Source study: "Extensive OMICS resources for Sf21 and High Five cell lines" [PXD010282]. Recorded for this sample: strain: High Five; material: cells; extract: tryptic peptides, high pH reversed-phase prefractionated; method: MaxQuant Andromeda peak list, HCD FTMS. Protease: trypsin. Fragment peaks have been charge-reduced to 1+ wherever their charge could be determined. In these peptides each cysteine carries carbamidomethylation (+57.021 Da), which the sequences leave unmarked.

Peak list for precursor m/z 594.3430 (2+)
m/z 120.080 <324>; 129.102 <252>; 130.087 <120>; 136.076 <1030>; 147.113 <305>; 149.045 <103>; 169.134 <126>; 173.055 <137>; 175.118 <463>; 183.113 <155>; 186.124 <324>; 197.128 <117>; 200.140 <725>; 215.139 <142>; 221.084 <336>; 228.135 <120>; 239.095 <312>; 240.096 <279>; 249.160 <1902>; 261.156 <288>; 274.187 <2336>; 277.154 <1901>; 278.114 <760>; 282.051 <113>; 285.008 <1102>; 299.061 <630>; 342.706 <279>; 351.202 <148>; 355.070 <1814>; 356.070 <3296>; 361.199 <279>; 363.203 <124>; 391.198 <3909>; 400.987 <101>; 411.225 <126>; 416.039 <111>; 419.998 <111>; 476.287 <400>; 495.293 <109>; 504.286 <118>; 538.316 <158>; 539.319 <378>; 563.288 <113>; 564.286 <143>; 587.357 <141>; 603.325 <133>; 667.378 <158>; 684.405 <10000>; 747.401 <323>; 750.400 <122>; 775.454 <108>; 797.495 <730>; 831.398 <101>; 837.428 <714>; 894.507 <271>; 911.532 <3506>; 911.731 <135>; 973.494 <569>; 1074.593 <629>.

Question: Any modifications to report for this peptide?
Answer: No, there is none to report.

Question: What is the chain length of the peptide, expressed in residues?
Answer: Residues: 10.

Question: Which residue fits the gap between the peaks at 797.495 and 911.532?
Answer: For a gap of 114.037, the match is asparagine (N), with residue mass 114.043.

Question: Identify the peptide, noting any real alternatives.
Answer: IYNIPVVDVR
Est. probability: 0.99

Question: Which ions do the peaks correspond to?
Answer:
* 684.405 = y6
* 391.198 = b3
* 911.532 = y8
* 274.187 = y2
* 249.160 = a2
* 277.154 = b2
* 136.076 = immonium Y
* 278.114 = YN internal
* 797.495 = y7
* 200.140 = NI-CO internal
* 1074.593 = y9
* 175.118 = y1
* 476.287 = a4
* 342.706 = y6++
* 894.507 = y8-NH3
* 667.378 = y6-NH3
* 587.357 = y5
* 411.225 = PVVD internal
* 169.134 = PV-CO internal
* 363.203 = a3
* 228.135 = NI internal
* 504.286 = b4
* 197.128 = PV internal